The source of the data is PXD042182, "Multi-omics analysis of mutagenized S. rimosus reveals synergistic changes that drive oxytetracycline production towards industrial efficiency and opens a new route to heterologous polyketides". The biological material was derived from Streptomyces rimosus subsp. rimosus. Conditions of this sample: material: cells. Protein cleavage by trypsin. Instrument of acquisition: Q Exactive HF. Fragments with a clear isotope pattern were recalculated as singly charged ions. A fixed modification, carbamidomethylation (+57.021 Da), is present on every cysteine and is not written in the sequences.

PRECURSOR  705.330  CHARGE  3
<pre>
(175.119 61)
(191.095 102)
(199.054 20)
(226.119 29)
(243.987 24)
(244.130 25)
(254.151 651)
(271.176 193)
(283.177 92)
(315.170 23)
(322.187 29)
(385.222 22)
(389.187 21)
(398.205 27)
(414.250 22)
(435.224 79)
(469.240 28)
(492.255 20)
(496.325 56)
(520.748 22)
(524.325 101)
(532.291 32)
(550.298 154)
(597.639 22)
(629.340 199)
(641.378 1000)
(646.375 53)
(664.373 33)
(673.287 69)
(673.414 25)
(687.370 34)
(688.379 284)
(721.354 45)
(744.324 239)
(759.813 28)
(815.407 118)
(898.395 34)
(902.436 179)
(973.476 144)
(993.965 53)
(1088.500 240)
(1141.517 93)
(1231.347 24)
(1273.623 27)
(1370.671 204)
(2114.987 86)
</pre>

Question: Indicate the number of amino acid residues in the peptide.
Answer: 22 residues in total.

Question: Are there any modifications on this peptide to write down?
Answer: No, there is none to report.

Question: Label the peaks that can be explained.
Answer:
175.12 y1 +R
414.25 y4 +AAP
629.34 y6 +SQ
315.17 y6++
815.41 y8 +AD
902.44 y9 +S
973.48 y10 +A
1088.50 y11 +D
1273.62 y13 +GK
1370.67 y14 +P
721.35 y15++ +A
244.13 b2 +KD
673.29 b7
744.32 b8 +A
898.40 b10 +PG
1141.52 b12 +KD
226.12 b2-H2O
283.18 int PGK
398.21 int PGKD
469.24 int PGKDA

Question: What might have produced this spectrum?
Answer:
* KDGGEGEAPGKDASADSQAAPR - 0.99

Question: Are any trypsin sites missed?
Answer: The chain stayed uncut after K1 and K11, which makes 2.

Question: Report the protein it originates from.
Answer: Sec-independent protein translocase protein TatA (tatAd, A0ABY3ZCD4), residues 49 to 70.